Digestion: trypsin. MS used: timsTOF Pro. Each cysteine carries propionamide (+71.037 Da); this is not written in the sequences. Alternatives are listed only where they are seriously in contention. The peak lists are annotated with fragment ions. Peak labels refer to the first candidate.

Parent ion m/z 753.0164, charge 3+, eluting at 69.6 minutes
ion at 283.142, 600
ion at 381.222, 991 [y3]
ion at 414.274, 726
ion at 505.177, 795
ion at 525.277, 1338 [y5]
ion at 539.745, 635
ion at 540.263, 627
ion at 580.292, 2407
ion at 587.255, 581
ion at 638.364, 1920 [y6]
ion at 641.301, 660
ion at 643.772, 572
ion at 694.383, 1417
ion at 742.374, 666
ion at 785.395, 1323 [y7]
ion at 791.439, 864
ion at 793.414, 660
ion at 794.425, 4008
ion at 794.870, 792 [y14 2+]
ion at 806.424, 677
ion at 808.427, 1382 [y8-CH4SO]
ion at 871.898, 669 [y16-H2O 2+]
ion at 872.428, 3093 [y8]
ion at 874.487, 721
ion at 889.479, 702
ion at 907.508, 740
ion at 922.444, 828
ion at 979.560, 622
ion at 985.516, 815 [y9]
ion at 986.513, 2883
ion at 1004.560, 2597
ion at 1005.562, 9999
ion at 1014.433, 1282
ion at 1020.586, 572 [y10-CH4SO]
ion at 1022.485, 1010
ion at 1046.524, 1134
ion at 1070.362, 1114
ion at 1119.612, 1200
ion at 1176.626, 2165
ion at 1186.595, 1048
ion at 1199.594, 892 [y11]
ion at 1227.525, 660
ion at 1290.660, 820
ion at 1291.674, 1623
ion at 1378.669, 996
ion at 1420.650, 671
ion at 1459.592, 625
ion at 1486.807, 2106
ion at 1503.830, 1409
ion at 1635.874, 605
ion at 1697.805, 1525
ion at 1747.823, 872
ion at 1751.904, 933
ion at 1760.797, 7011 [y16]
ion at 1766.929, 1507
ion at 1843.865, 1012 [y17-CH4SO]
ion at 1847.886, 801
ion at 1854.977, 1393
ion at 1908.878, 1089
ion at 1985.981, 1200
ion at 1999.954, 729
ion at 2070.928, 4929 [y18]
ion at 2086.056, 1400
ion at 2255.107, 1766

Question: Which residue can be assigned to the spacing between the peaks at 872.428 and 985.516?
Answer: For a gap of 113.088, the match is leucine or isoleucine (L/I), with residue mass 113.084.

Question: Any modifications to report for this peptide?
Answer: Yes. Modification entry: oxidation on M14.

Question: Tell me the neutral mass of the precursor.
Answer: 2256.027 Da, i.e. (m/z − 1.00728) × 3.

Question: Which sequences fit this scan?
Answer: SVYFGDSCQDVLSM[Oxidation]LGSPHK 99%

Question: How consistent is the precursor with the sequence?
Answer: Error +3.7 ppm vs. calculated m/z 753.0136.

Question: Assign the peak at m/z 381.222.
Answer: The signal at m/z 381.222 is annotated y3: the last 3 residues (PHK), charge 1+.

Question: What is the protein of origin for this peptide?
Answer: Phagosome assembly factor 1 (PHAF1, Q9BSU1), residues 238 to 257.

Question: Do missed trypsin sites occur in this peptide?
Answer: None were missed.